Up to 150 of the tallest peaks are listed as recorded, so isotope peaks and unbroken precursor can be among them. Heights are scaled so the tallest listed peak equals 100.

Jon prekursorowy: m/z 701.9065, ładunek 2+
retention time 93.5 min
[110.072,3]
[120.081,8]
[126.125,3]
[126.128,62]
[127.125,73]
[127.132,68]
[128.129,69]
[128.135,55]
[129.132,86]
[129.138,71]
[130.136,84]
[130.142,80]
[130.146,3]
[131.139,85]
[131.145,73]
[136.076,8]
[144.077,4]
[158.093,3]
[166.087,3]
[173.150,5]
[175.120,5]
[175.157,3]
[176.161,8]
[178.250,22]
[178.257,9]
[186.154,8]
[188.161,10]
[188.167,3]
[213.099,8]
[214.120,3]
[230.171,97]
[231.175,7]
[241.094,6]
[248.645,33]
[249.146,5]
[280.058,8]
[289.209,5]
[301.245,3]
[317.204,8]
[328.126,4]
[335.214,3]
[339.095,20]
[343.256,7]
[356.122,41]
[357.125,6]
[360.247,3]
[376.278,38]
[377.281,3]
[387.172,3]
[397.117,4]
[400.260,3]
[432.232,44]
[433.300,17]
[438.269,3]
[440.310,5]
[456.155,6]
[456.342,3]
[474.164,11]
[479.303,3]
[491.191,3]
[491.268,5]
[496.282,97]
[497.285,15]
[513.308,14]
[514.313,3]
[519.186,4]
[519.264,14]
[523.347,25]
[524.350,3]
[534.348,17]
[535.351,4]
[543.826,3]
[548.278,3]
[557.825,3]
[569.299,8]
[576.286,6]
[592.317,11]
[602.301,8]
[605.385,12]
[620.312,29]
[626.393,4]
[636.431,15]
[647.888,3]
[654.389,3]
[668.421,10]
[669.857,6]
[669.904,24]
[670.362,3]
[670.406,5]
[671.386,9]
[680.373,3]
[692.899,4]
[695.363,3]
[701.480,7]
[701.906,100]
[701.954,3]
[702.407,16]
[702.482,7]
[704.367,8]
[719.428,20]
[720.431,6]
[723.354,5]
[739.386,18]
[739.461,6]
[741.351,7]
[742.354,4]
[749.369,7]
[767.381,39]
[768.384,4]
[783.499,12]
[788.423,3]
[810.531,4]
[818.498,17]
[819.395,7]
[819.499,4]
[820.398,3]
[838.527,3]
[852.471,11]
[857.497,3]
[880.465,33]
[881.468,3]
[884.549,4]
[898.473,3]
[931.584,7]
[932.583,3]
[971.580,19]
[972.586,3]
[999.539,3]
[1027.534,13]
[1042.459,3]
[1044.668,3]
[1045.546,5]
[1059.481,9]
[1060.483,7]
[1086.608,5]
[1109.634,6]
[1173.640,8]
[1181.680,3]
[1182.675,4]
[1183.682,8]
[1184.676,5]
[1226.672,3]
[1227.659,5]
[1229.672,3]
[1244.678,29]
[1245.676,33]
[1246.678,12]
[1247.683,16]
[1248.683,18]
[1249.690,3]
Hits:
1. [+229.1629]-SDSTFLFK[+229.1629]: 0.99
Modifications: a TMT 6/10/11-plex tag on the N-terminus and a TMT 6/10/11-plex tag on K8
Calculated monoisotopic mass: 1401.7910 Da
Precursor error: +5.3 ppm
Cleavages seen: 7 of 7
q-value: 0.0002
Taxon: Desulfitobacterium hafniense
Neutral mass: 1401.798 Da
Order not fixed by the main ion series: none
Identified fragments:
immonium F: 120.08
reporter ion: 126.13
reporter ion: 126.13
reporter ion: 127.13
reporter ion: 127.13
reporter ion: 128.13
reporter ion: 128.14
reporter ion: 129.13
reporter ion: 129.14
reporter ion: 130.14
reporter ion: 130.14
reporter ion: 130.15
reporter ion: 131.14
reporter ion: 131.15
whole tag: 230.17
whole tag iso1: 231.18
a1: 289.21
b1: 317.20
y1: 376.28
y1 iso1: 377.28
b2: 432.23
a3: 491.27
b3: 519.26
y2: 523.35
y2 iso1: 524.35
a4: 592.32
b4-H2O: 602.30
b4: 620.31
y3: 636.43
p-H2O++: 692.90
p++: 701.91
p++ iso1: 702.41
a5: 739.39
b5-H2O: 749.37
b5: 767.38
b5 iso1: 768.38
y4: 783.50
a6: 852.47
b6: 880.47
b6 iso1: 881.47
y5: 884.55
y6: 971.58
y6 iso1: 972.59
a7: 999.54
b7: 1027.53
y7: 1086.61

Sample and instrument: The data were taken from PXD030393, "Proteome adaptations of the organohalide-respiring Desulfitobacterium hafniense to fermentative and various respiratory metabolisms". The material is from Desulfitobacterium hafniense DCB-2. Recorded for this sample: strain: DCB-2; material: cells; extract: OFF-Gel peptide fraction; fraction: 07. The sample was digested using trypsin. The measurements used Orbitrap Fusion Lumos as the mass spectrometer and HCD for fragmentation.